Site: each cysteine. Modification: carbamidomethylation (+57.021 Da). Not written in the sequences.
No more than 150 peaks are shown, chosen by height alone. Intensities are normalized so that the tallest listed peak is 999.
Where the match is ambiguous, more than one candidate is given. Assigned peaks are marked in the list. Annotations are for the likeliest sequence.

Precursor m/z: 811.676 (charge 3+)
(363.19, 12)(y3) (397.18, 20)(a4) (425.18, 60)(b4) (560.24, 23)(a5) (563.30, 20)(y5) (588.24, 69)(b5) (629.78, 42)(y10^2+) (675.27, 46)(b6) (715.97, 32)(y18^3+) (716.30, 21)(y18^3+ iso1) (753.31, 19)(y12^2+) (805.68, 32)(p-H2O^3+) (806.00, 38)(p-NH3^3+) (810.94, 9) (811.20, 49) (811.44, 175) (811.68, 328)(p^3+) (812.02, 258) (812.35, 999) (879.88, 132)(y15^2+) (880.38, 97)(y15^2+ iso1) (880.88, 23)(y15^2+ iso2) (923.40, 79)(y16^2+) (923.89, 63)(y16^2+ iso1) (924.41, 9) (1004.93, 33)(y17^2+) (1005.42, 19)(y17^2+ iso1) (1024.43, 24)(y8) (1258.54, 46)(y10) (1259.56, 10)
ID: ASEHYSPGVSCPHCWDSLSEK (90%)
Modifications: only the fixed ones
Bond coverage: 9 of 20
Source protein: tRNA uridine(34) hydroxylase (trhO, Q88M17)

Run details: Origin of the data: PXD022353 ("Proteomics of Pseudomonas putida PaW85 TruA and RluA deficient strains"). Sample from Pseudomonas putida KT2440. Sample conditions: strain: PaW85 (KT2440 isogenic); material: whole cells; genotype: wild type; medium: M9 glucose + casamino acids; time: mid-log phase. The protease here was trypsin. Acquisition instrument: LTQ Orbitrap XL.